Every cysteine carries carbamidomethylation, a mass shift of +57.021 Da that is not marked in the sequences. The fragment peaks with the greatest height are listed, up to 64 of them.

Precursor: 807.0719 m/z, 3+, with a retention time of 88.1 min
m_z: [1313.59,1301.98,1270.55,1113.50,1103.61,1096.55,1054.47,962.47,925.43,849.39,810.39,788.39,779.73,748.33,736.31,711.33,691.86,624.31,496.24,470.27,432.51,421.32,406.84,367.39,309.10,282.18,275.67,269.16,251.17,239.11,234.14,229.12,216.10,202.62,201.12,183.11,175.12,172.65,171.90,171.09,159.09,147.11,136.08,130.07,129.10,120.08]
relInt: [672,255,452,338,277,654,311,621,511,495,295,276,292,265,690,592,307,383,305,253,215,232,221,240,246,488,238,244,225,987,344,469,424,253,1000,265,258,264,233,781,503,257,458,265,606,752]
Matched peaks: 201.12 a2; 120.08 immonium F; 129.10 y1-18; 711.33 y6; 925.43 y8; 229.12 b2; 1270.55 y11; 624.31 y5; 234.14 y2; 1054.47 y9; 496.24 y4; 810.39 y7; 147.11 y1; 470.27 internal-PPFK
Sequence: VEPPFKPLLQSEEDVSQFDSK - confident, 99%
Modified residues: none
Elemental formula: C109H167N25O37
Monoisotopic mass: 2418.1955 Da
Mass error: -0.7 ppm
Bonds covered: 10 of 20
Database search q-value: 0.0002
Species: Homo sapiens
Measured neutral mass: 2418.194 Da

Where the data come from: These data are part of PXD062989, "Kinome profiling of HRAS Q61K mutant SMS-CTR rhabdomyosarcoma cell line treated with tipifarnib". The biological material was derived from Homo sapiens. Recorded for this sample: strain: SMS-CTR; material: rhabdomyosarcoma cell line; genotype: HRAS Q61K mutant; extract: multiplexed kinase inhibitor bead enrichment. Protease for the digest: trypsin. The instrument was Q Exactive HF, and the fragmentation method was HCD.